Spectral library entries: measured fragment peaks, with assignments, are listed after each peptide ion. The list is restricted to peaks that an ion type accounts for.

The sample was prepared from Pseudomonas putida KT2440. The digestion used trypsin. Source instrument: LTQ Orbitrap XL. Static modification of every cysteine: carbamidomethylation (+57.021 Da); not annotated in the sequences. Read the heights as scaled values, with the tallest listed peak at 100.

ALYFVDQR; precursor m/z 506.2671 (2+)
72.082 2 imm V
86.097 59 imm L/I
120.081 8 imm F
136.076 100 imm Y
157.133 83 a2
175.119 6 y1
185.128 43 b2
283.144 25 internal-YF-CO
303.177 71 y2
311.138 8 internal-YF
418.204 5 y3
517.273 30 y4
664.342 44 y5
827.404 40 y6
Conf.: 99%